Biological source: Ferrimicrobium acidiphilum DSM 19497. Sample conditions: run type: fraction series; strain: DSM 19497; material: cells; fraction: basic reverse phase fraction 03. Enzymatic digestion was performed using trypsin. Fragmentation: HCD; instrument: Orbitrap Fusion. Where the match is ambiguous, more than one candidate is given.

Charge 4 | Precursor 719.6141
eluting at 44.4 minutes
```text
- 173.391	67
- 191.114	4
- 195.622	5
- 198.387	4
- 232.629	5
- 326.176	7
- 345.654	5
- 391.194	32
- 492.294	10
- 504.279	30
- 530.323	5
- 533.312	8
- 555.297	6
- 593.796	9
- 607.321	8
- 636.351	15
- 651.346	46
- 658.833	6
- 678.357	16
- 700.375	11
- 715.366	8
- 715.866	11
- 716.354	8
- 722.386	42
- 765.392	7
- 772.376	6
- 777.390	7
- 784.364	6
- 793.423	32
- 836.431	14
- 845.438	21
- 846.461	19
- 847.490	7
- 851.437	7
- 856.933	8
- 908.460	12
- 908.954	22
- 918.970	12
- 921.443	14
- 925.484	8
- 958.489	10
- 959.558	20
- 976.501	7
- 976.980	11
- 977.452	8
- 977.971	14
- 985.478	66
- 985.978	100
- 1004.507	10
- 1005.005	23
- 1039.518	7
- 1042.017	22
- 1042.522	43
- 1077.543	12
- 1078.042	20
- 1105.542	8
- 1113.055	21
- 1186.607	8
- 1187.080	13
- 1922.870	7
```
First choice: KLAGYSTFGNFSNRPAEELAAFLSER [0.99]
Modified residues: none; Elemental formula: C129H195N35O40; Monoisotopic mass: 2874.4301 Da; Precursor error: -1.0 ppm; Matched intensity: 63%; Species: Ferrimicrobium acidiphilum; Neutral mass: 2874.427 Da; Order not shown by the fragments: K1-Y5, S6-T7, S12-R14, P15-E18, S24-R26
Fragment annotation: y3 391.194, y4 504.279, y5 651.346, y5 2+ 326.176, y6 722.386, y7 793.423, y15 2+ 845.438, y16 2+ 918.970, y18 2+ 1004.507, y19 2+ 1078.042, b5 533.312, b9 925.484, b10 1039.518, b11 1186.607, b11 2+ 593.796, b14 2+ 772.376, b18 2+ 985.478, b19 2+ 1042.017, b20 2+ 1077.543, b21 2+ 1113.055, y15-H2O 2+ 836.431, b8-NH3 851.437, b9-NH3 908.460, p-NH3 4+ 715.366, b18 2+ M+1 985.978, y18 2+ M+1 1005.005, b19 2+ M+1 1042.522